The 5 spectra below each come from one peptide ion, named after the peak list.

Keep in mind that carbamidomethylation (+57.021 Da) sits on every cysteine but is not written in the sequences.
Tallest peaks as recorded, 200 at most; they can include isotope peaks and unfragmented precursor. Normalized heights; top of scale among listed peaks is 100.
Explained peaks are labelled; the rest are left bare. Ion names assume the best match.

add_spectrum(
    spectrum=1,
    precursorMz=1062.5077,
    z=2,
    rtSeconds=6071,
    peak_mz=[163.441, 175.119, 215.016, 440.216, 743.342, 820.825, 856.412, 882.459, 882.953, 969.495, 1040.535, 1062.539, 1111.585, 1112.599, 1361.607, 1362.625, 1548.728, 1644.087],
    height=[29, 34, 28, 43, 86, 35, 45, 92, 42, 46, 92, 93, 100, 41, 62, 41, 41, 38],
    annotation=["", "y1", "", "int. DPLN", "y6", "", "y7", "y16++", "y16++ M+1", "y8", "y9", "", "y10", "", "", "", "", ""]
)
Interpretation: NMDPLNDNVAALLHQSTDR - 90%

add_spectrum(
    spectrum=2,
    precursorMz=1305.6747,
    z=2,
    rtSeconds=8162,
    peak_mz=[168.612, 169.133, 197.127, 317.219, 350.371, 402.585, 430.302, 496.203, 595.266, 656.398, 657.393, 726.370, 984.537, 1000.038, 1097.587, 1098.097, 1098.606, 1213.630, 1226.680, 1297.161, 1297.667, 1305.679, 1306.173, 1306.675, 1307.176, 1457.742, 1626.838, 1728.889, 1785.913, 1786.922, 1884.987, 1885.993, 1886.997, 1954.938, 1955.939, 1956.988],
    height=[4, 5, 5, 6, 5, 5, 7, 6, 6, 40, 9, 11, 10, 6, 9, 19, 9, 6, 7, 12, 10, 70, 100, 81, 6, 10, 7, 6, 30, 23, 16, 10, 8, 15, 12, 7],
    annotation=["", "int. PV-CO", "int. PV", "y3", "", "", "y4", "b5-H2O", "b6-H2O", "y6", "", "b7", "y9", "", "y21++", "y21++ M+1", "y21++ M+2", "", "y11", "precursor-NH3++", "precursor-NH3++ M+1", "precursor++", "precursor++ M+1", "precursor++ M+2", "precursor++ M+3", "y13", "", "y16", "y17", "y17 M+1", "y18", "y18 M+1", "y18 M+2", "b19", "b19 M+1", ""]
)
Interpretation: GEETPVIVGSALCALEGRDPELGLK - 90%

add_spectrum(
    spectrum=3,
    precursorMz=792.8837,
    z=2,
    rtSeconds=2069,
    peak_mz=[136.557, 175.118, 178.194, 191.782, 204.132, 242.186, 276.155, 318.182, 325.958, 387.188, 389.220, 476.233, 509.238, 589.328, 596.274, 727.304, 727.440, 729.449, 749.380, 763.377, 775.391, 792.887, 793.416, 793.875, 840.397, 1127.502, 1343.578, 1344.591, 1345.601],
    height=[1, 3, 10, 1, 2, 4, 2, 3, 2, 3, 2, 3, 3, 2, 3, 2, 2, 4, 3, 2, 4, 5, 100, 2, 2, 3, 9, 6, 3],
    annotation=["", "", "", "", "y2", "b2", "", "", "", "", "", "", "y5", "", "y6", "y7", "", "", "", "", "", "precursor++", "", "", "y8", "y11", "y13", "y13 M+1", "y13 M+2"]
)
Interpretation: LKSEGETIMSSSMGK - 99%

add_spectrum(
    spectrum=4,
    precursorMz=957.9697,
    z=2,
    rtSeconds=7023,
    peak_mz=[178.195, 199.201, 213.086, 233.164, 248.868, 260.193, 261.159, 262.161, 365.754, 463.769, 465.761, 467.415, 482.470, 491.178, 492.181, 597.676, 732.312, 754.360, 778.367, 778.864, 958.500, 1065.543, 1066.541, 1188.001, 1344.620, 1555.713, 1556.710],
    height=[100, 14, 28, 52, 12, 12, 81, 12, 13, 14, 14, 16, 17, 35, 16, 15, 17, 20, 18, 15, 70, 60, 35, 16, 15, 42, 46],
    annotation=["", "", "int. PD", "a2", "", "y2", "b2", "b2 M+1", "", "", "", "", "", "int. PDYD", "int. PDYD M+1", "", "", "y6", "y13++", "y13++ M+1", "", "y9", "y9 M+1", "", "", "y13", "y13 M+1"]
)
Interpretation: IFVPDYDPTIEDSYLK - 90%

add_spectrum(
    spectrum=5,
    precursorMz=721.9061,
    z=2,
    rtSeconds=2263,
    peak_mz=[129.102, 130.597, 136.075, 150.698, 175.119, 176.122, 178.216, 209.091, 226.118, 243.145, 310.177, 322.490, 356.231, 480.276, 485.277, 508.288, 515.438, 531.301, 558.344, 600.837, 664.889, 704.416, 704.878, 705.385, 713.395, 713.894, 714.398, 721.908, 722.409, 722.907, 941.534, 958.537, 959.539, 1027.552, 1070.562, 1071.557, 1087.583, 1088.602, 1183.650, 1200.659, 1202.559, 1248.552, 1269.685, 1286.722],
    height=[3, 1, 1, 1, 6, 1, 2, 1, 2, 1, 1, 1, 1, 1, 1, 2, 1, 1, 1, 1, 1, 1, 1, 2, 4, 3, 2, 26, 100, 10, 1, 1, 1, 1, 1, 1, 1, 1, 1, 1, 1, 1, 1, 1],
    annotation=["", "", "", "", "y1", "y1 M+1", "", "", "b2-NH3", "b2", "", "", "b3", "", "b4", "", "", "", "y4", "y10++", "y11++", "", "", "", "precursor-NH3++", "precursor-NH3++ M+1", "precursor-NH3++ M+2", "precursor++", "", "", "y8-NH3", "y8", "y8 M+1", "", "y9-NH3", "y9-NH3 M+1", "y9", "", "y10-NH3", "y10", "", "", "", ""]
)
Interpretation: NKLEASIENLRR - 99%

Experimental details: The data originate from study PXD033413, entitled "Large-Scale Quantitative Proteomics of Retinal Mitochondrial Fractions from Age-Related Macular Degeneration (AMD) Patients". The sample material stems from Homo sapiens. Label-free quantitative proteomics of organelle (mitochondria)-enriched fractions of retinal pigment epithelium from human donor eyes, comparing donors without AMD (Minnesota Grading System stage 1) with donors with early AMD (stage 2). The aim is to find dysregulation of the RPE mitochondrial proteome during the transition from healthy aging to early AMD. For digestion, trypsin was used. These spectra were measured on Orbitrap Fusion Lumos.